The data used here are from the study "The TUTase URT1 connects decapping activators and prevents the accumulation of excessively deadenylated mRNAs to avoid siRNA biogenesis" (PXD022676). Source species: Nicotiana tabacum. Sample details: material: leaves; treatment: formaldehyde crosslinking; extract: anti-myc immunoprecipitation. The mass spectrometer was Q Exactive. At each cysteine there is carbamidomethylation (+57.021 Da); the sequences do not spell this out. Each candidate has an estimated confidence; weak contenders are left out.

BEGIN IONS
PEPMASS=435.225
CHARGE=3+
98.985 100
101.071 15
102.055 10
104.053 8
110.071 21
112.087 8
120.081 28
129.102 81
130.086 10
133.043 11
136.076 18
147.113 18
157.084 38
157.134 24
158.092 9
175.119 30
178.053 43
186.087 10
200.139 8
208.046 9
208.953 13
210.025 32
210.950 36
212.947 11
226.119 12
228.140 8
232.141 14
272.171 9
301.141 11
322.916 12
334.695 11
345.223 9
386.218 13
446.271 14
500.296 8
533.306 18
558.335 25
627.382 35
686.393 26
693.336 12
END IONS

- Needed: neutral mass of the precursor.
  1302.653 Da, which is the difference m/z − 1.00728 multiplied by 3.

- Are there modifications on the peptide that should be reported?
  Negative.

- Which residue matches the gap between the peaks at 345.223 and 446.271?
  Between the peaks lies a gap of 101.048, matching threonine (T), for which the residue mass is 101.048.

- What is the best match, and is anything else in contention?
  KAWPQCSTIGR (99%)

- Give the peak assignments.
  101.071: Imm-Q
112.087: Imm-R-NH3
133.043: Imm-C(cam)
158.092: y1-NH3
175.119: y1
200.139: b2
232.141: y2
345.223: y3
386.218: b3
446.271: y4
533.306: y5
693.336: y6

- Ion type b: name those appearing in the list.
  b2 and b3.

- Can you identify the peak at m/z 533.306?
  m/z 533.306, ion y5, the last 5 residues (STIGR), charge 1+.

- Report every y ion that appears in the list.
  y1, y2, y3, y4, y5 and y6.